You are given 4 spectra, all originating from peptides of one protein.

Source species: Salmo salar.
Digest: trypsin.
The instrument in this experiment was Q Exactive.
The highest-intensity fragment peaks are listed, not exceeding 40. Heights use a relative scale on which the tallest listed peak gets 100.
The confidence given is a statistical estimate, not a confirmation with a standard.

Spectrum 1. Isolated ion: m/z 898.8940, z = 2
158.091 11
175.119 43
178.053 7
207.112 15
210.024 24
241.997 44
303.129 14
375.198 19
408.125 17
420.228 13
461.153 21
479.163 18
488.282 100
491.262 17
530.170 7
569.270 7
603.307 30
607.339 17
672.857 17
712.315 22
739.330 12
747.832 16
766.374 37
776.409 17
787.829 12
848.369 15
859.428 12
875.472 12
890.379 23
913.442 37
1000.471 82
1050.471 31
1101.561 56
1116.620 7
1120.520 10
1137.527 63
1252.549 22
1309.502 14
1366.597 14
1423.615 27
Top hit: TSNAGNDHSFYDLAER, near certain, 99%
Assignments:
y1-NH3: 158.091
y1: 175.119
b3: 303.129
y3: 375.198
y4: 488.282
y9 2+: 569.270
y5: 603.307
y12 2+: 712.315
y13 2+: 747.832
y6: 766.374
y15 2+: 848.369
prec-NH3 2+: 890.379
y7: 913.442
y8: 1000.471
y9: 1137.527
y10: 1252.549
b12: 1309.502
y11: 1366.597
y12: 1423.615

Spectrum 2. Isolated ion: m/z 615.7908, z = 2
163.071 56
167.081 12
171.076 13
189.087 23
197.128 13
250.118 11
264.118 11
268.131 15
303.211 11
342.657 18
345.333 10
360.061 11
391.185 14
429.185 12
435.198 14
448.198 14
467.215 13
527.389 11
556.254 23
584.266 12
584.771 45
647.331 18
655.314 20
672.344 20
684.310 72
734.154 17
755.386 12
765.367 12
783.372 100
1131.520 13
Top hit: VPGTHYQPSTSG, near certain, 99%
Assignments:
y2: 163.071
b2: 197.128
y3: 264.118
HYQ internal: 429.185
y5: 448.198
b6: 655.314
PGTHYQ internal: 684.310
b7-H2O: 765.367
b7: 783.372
y11: 1131.520

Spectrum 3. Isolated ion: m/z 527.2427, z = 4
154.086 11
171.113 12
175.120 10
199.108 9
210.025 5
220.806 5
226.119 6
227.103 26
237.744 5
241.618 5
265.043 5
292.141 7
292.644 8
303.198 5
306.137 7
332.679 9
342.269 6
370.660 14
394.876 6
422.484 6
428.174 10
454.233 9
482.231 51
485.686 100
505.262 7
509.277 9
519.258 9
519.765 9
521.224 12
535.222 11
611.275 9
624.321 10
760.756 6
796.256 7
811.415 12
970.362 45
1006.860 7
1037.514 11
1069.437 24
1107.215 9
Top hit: MRGHEEDDVPEFHSHGVK, near certain, 99%
Assignments:
PE-CO internal: 199.108
PE internal: 227.103
b4 2+: 241.618
y3: 303.198
b5 2+: 306.137
y6 2+: 332.679
b6 2+: 370.660
b7 2+: 428.174
a4: 454.233
b4: 482.231
b8 2+: 485.686
y5-H2O: 509.277
y9 2+: 519.258
b9 2+: 535.222
b5: 611.275
y7: 811.415
b8: 970.362
y9: 1037.514
b9: 1069.437

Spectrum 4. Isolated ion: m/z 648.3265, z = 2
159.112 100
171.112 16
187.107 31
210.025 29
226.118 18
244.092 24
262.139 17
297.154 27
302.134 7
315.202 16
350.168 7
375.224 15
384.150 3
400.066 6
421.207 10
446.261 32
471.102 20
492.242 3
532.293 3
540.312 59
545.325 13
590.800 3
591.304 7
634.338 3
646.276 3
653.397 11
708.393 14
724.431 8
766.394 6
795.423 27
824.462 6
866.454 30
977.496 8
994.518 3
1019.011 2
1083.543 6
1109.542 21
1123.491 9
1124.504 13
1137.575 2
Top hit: SVDQASYVALDK, near certain, 99%
Assignments:
a2: 159.112
VA internal: 171.112
b2: 187.107
DQ internal: 244.092
y2: 262.139
b3: 302.134
SYV internal: 350.168
y3: 375.224
ASYV internal: 421.207
y4: 446.261
y5: 545.325
y6: 708.393
y7: 795.423
y8: 866.454
y9-NH3: 977.496
y9: 994.518
y10: 1109.542

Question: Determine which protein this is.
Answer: Fibrinogen alpha chain (LOC106578169, A0A1S3N9Y0).

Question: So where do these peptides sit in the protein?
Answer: TSNAGNDHSFYDLAER (115-130), SVDQASYVALDK (188-199), VPGTHYQPSTSG (274-285), MRGHEEDDVPEFHSHGVK (466-483).

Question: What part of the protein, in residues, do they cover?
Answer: 58 of 503 residues; coverage 12%.